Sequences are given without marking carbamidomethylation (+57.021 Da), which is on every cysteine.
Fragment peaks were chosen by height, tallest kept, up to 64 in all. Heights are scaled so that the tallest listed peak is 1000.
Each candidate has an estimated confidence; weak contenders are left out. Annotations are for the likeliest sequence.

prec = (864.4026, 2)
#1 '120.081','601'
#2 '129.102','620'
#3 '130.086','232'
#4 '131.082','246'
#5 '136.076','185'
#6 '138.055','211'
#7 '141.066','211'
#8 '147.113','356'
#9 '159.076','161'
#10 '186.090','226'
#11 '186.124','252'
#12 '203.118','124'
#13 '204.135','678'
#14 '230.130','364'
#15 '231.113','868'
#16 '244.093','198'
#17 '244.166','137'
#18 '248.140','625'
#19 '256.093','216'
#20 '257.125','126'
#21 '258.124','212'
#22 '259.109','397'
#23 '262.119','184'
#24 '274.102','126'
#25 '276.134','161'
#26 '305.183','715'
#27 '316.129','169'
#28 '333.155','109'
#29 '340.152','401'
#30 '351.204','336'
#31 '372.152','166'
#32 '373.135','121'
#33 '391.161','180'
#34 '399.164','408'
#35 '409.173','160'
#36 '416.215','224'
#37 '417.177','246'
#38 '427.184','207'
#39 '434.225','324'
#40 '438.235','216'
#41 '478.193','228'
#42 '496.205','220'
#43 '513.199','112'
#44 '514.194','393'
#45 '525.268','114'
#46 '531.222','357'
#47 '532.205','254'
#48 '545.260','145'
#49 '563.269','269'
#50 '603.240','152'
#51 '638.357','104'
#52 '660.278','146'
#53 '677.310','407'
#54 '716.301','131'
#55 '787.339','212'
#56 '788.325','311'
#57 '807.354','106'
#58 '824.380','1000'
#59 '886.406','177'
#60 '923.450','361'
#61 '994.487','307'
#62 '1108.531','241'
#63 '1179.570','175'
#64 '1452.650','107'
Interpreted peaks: 147.11 (y_1 +K), 204.14 (y_2 +G), 305.18 (y_3 +T), 434.23 (y_4 +E), 563.27 (y_5 +E), 677.31 (y_6 +N), 824.38 (y_7 +F), 923.45 (y_8 +V), 994.49 (y_9 +A), 1108.53 (y_10 +N), 1179.57 (y_11 +A), 1452.65 (y_14 +GTD), 276.13 (b_2 +QF), 333.16 (b_3 +G), 129.10 (y_1-H2O), 130.09 (y_1-NH3), 186.12 (y_2-H2O), 416.22 (y_4-H2O), 545.26 (y_5-H2O), 660.28 (y_6-NH3), 807.35 (y_7-NH3), 258.12 (b_2-H2O), 259.11 (b_2-NH3), 316.13 (b_3-NH3), 417.18 (b_4-NH3), 531.22 (b_5-H2O), 532.21 (b_5-NH3), 603.24 (b_6-NH3), 716.30 (b_7-H2O), 787.34 (b_8-H2O), 788.33 (b_8-NH3), 886.41 (b_9-H2O), 248.14 (a_2), 131.08 (int. GT-CO), 141.07 (int. GT-H2O), 159.08 (int. GT), 244.09 (int. NE), 256.09 (int. GTD-H2O), 257.13 (int. ANA), 262.12 (int. FN), 274.10 (int. GTD), 372.15 (int. DANA), 373.14 (int. NEE), 391.16 (int. FNE), 120.08 (immonium F)
Proposed peptide: QFGTDANAVFNEETGK
Estimated probability: 99%
Alternatives: none
Modified residues: none
Elemental formula: C74H110N20O28
Calculated monoisotopic mass: 1726.7798 Da
Error: +6.2 ppm
Explained intensity: 72%
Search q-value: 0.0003

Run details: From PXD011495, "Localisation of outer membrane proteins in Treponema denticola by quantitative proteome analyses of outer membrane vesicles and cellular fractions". This sample is of Treponema denticola ATCC 35405 origin. Sample details: strain: ATCC 35405. Peptides were generated by digestion with trypsin. Fragmentation by HCD; spectra measured on Q Exactive.